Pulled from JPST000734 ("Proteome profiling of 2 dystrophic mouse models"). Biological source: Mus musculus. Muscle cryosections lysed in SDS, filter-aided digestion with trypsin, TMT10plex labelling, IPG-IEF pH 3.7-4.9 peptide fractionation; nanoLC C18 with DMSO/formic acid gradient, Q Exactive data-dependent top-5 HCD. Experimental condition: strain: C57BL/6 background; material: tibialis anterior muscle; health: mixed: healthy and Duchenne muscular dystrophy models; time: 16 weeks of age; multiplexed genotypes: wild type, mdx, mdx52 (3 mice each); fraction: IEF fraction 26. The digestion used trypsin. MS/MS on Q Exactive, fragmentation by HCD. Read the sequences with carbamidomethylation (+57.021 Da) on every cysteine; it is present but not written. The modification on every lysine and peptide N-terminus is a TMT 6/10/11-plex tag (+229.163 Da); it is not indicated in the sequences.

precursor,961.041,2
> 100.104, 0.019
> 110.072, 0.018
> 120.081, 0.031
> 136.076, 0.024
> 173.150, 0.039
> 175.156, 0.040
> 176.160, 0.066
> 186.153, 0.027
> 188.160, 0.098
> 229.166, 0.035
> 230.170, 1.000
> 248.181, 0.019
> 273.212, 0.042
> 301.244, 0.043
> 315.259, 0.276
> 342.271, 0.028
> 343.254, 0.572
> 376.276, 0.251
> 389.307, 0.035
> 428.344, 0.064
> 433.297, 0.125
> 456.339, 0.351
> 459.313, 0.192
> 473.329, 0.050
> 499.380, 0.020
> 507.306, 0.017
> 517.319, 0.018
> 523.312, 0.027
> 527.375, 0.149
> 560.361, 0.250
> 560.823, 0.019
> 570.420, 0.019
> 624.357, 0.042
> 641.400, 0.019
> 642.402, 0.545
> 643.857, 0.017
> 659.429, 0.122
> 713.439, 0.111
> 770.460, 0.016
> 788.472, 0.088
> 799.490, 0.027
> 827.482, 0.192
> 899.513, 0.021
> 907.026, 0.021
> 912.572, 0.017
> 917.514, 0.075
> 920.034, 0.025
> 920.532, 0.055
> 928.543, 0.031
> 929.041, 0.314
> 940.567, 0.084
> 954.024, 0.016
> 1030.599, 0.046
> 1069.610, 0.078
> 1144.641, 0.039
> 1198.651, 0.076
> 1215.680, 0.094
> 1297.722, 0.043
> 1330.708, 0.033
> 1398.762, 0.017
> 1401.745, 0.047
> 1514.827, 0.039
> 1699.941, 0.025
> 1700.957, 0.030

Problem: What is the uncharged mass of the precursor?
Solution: The expression (m/z − 1.00728) × 2 evaluates to 1920.067 Da.

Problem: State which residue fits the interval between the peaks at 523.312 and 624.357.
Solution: Observed 101.045, residue mass 101.048, matched to threonine (T).

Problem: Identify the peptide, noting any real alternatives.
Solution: LLADANLEEVTM(+15.99)K, 0.99

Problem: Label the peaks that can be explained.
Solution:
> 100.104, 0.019 [none]
> 110.072, 0.018 [none]
> 120.081, 0.031 [none]
> 136.076, 0.024 [none]
> 173.150, 0.039 [none]
> 175.156, 0.040 [none]
> 176.160, 0.066 [none]
> 186.153, 0.027 [none]
> 188.160, 0.098 [none]
> 229.166, 0.035 [none]
> 230.170, 1.000 [intact tag]
> 248.181, 0.019 [none]
> 273.212, 0.042 [none]
> 301.244, 0.043 [none]
> 315.259, 0.276 [a1]
> 342.271, 0.028 [none]
> 343.254, 0.572 [b1]
> 376.276, 0.251 [y1]
> 389.307, 0.035 [none]
> 428.344, 0.064 [a2]
> 433.297, 0.125 [none]
> 456.339, 0.351 [b2]
> 459.313, 0.192 [y2-CH4SO]
> 473.329, 0.050 [none]
> 499.380, 0.020 [a3]
> 507.306, 0.017 [none]
> 517.319, 0.018 [none]
> 523.312, 0.027 [y2]
> 527.375, 0.149 [b3]
> 560.361, 0.250 [y3-CH4SO]
> 560.823, 0.019 [none]
> 570.420, 0.019 [none]
> 624.357, 0.042 [y3]
> 641.400, 0.019 [none]
> 642.402, 0.545 [b4]
> 643.857, 0.017 [none]
> 659.429, 0.122 [y4-CH4SO]
> 713.439, 0.111 [b5]
> 770.460, 0.016 [none]
> 788.472, 0.088 [y5-CH4SO]
> 799.490, 0.027 [a6]
> 827.482, 0.192 [b6]
> 899.513, 0.021 [none]
> 907.026, 0.021 [none]
> 912.572, 0.017 [a7]
> 917.514, 0.075 [y6-CH4SO]
> 920.034, 0.025 [none]
> 920.532, 0.055 [none]
> 928.543, 0.031 [none]
> 929.041, 0.314 [prec-CH4SO++]
> 940.567, 0.084 [b7]
> 954.024, 0.016 [none]
> 1030.599, 0.046 [y7-CH4SO]
> 1069.610, 0.078 [b8]
> 1144.641, 0.039 [y8-CH4SO]
> 1198.651, 0.076 [b9]
> 1215.680, 0.094 [y9-CH4SO]
> 1297.722, 0.043 [b10]
> 1330.708, 0.033 [y10-CH4SO]
> 1398.762, 0.017 [b11]
> 1401.745, 0.047 [y11-CH4SO]
> 1514.827, 0.039 [y12-CH4SO]
> 1699.941, 0.025 [none]
> 1700.957, 0.030 [none]

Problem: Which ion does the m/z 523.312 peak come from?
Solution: The ion y2 accounts for m/z 523.312: the last 2 residues (MK), charge 1+.

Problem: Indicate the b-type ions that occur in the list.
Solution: b1, b2, b3, b4, b5, b6, b7, b8, b9, b10 and b11.

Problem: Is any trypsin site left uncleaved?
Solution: None present.